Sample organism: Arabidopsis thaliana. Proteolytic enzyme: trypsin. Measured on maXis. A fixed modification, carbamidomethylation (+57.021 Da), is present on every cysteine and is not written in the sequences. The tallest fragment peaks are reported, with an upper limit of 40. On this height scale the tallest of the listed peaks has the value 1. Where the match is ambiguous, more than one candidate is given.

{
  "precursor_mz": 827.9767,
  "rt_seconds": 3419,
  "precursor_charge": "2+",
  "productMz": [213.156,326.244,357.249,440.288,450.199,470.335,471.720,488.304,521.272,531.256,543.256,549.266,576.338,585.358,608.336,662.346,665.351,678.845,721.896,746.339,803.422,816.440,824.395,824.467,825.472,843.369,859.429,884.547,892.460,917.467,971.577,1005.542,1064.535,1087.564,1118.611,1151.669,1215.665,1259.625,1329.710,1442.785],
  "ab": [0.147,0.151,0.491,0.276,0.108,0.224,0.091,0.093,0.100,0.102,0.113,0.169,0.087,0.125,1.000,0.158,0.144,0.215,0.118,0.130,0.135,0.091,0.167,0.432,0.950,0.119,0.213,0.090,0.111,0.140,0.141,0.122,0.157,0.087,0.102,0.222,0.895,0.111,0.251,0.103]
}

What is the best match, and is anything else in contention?
IVLNPM(+15.99)SSLVDIPLK [high]

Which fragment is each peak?
ion	m/z
b2	213.156
b3	326.244
y3	357.249
b4	440.288
y4	470.335
y11-64^2	576.338
y5	585.358
y11^2	608.336
y12^2	665.351
y13^2	721.896
y8	884.547
y9	971.577
y10	1118.611
y11-64	1151.669
y11	1215.665
y12	1329.710
y13	1442.785